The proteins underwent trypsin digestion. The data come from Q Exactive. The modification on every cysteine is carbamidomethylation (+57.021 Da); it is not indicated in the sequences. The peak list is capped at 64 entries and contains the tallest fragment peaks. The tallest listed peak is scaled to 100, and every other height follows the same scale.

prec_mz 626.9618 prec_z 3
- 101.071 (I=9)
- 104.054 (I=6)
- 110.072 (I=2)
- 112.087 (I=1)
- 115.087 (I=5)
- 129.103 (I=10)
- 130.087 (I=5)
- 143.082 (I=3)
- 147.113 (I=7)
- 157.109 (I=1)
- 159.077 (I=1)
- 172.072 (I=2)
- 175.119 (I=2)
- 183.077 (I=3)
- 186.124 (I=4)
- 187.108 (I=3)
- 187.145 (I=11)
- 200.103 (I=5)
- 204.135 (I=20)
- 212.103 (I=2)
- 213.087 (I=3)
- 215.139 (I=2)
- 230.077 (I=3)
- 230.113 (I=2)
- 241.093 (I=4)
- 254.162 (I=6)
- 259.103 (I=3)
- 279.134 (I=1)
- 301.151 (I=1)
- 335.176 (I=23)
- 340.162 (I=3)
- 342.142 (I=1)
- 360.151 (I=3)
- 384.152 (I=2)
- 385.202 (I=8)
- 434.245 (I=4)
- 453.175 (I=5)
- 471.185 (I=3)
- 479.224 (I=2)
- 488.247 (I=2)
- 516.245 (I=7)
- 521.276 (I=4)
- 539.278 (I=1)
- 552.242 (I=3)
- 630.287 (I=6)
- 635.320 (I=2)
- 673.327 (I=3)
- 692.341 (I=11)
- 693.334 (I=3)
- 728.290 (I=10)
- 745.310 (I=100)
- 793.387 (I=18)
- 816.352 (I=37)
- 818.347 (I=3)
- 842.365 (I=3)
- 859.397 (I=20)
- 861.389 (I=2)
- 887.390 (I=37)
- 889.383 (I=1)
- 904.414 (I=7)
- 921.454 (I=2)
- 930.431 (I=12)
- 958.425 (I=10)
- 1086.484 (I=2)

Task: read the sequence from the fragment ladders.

Converting the precursor at m/z 626.9618 (3+) to neutral mass gives 1877.864 Da.

Stepping through the y ions from the C-terminus, beginning from water plus a proton (19.018):
y1 147.113: +128.095 = K
y2 204.135: +57.022 = G
y3 335.176: +131.041 = M
y4 434.245: +99.069 = V
y5 521.276: +87.031 = S
y6 635.320: +114.044 = N
y7 692.341: +57.021 = G
y8 793.387: +101.046 = T
y9 921.454: +128.067 = Q
Intact peptide (MH+) less the final y ion: 957.42 = an unassigned stretch

b ladder (N-terminus first), start = proton (1.007):
b2 254.162: +253.155 = maybe P + R; order not shown
b3 385.202: +131.040 = M
b4 516.245: +131.043 = M
b5 630.287: +114.042 = N
b6 745.310: +115.023 = D
b7 816.352: +71.042 = A
b8 887.390: +71.038 = A
b9 958.425: +71.035 = A
b10 1086.484: +128.059 = Q

These singly charged ions give only part of the sequence: [gap 253.155]MMNDAAAQTGNSVMGK.

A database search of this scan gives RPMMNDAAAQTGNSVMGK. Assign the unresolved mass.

RP accounts for the 253.155 gap (calc. 253.154).
Calculated mass 1877.855 Da; observed 1877.864 Da.

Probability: 99%
Assignments: imm. Q = 101.071; imm. M = 104.054; imm. R-17 = 112.087; int AA-28 = 115.087; y1-18 = 129.103; y1-17 = 130.087; int AA = 143.082; y1 = 147.113; int TG = 159.077; int GN = 172.072; y2-18 = 186.124; y2-17 = 187.108; int AQ = 200.103; y2 = 204.135; int QT-18 = 212.103; int ND = 230.077; int QT = 230.113; int GNS-18 = 241.093; b2 = 254.162; int GNS = 259.103; int AQT = 301.151; y3 = 335.176; int TGNS = 360.151; b3 = 385.202; y4 = 434.245; a4 = 488.247; b4 = 516.245; y5 = 521.276; b5 = 630.287; y6 = 635.320; y7 = 692.341; b6-17 = 728.290; b6 = 745.310; y8 = 793.387; b7 = 816.352; a8 = 859.397; b8 = 887.390; y9-17 = 904.414; y9 = 921.454; a9 = 930.431; b9 = 958.425; b10 = 1086.484